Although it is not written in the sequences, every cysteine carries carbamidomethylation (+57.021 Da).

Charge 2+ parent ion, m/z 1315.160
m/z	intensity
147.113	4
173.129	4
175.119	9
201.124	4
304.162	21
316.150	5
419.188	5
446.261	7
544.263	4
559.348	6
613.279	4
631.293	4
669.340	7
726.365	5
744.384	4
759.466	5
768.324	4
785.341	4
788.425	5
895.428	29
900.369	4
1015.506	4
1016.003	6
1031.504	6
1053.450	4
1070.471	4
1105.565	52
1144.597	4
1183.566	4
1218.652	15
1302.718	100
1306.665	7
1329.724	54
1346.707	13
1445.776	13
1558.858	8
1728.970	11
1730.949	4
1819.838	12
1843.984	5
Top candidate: LNNDDNVDGLLVQLPLPEHIDER at M+1 0.90
Chemical formula: C113H182N32O40
Backbone bonds with an ion: 12 of 22
Source protein: Bifunctional methylenetetrahydrofolate dehydrogenase/cyclohydrolase, mitochondrial (MTHFD2, P13995)
Residues: 120-142
Protein's organism: Homo sapiens
Precursor neutral mass: 2628.305 Da (M+1 peak)
Ions assigned: y1 at 175.119, y2 at 304.162, y3 at 419.188, y5 at 669.340, b7-NH3 at 768.324, b7 at 785.341, y7 at 895.428, b8 at 900.369, b10-NH3 at 1053.450, b10 at 1070.471, y9 at 1105.565, b11 at 1183.566, y10 at 1218.652, y11 at 1346.707, y12 at 1445.776, y13 at 1558.858, y15 at 1728.970, y16 at 1843.984

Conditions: Material from Homo sapiens was analysed. Proteins were cut into peptides with trypsin. Fragment ions were generated by HCD.